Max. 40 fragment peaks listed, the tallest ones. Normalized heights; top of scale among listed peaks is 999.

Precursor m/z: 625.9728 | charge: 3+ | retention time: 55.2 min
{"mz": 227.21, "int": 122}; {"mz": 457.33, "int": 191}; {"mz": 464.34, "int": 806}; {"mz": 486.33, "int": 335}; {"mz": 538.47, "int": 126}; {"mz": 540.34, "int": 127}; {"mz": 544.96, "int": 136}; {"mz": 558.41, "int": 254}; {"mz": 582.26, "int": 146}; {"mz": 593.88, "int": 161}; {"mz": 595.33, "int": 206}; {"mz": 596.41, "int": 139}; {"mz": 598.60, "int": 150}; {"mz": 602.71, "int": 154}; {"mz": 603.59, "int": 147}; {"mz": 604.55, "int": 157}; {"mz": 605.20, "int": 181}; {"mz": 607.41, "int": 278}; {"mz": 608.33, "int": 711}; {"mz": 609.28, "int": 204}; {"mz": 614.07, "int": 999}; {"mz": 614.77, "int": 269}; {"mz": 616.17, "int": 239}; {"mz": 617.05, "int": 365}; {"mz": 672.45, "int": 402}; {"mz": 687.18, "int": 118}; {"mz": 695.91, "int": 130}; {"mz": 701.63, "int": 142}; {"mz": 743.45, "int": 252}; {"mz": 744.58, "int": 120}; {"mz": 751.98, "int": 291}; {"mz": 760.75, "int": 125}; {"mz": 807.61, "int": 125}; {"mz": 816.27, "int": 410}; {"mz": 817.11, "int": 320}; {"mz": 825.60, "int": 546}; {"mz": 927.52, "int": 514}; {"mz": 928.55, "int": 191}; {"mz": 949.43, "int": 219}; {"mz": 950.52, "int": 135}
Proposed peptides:
1. LLETTEDM[Oxidation]PSAWPIEK (firm)
PTMs: oxidation on M8
Monoisotopic mass: 1874.8972 Da
Precursor error: -0.3 ppm
Order not shown by the fragments: T5-E6, D7-M8, P9-S10, P13-K16
Ions assigned: 486.33 -> y4; 672.45 -> y5; 743.45 -> y6; 927.52 -> y8; 464.34 -> y8++; 595.33 -> y10++; 760.75 -> y13++; 825.60 -> y14++; 227.21 -> b2; 457.33 -> b4; 949.43 -> b8; 602.71 -> b11++; 695.91 -> b12++; 751.98 -> y13-H2O++; 540.34 -> b5-H2O; 593.88 -> b11-H2O++; 558.41 -> b5 or b10-H2O++; 928.55 -> y8 M+1; 950.52 -> b8 M+1

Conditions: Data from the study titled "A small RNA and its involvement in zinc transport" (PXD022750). Sample species: Haloferax volcanii. Sample conditions: strain: H66; genotype: wild type; material: cells; extract: cytosolic fraction; medium: Hv-Ca medium with uracil; time: exponential phase (OD650 0.6-0.74). Peptides were generated by digestion with trypsin. These are CID spectra acquired on LTQ Orbitrap Velos. The fragment scans are low resolution (about ±0.5 m/z).